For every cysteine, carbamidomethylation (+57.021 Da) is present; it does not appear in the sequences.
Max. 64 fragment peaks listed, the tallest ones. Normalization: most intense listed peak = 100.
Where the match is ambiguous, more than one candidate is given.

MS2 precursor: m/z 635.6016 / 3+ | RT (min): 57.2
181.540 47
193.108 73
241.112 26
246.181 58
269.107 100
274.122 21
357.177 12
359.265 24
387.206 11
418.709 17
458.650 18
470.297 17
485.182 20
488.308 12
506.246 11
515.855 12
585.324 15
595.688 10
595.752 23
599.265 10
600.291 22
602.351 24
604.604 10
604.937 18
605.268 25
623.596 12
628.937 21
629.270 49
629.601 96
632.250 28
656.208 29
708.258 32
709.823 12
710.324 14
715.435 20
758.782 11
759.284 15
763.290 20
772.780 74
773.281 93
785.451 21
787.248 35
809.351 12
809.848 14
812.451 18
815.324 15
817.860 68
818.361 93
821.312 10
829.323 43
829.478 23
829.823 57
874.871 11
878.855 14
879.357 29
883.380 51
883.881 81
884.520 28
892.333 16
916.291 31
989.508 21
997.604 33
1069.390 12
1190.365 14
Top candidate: HMSEFMECNLNELVK plus an aluminium ion in place of three protons (+23.958 Da), site not determined [0.90]
From protein: Proteasome subunit alpha type-1 (PSMA1, P25786)
Protein positions: 175-189
Taxon: Homo sapiens
Peak assignments:
181.540 47 n/a
193.108 73 n/a
241.112 26 a2
246.181 58 y2
269.107 100 b2
274.122 21 n/a
357.177 12 int. LNE
359.265 24 y3
387.206 11 n/a
418.709 17 n/a
458.650 18 b7++
470.297 17 y4-H2O
485.182 20 b4
488.308 12 y4
506.246 11 n/a
515.855 12 n/a
585.324 15 y5-NH3
595.688 10 b9++
595.752 23 n/a
599.265 10 n/a
600.291 22 n/a
602.351 24 y5
604.604 10 n/a
604.937 18 n/a
605.268 25 n/a
623.596 12 n/a
628.937 21 n/a
629.270 49 n/a
629.601 96 parent-H2O+++
632.250 28 b5
656.208 29 n/a
708.258 32 n/a
709.823 12 n/a
710.324 14 n/a
715.435 20 y6
758.782 11 n/a
759.284 15 n/a
763.290 20 b6
772.780 74 n/a
773.281 93 n/a
785.451 21 n/a
787.248 35 n/a
809.351 12 n/a
809.848 14 y13-H2O++
812.451 18 y7-NH3
815.324 15 n/a
817.860 68 n/a
818.361 93 n/a
821.312 10 b13-H2O++
829.323 43 n/a
829.478 23 y7
829.823 57 n/a
874.871 11 n/a
878.855 14 n/a
879.357 29 n/a
883.380 51 n/a
883.881 81 n/a
884.520 28 n/a
892.333 16 n/a
916.291 31 b7
989.508 21 y8
997.604 33 n/a
1069.390 12 n/a
1190.365 14 b9

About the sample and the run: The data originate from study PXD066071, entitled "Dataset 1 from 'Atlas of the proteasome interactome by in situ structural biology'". Taxon: Homo sapiens. The sample: treatment: in situ SDA crosslinking with UV; fraction: SEC fraction 9. The peptides come from proteins digested with trypsin. Spectra from Orbitrap Eclipse.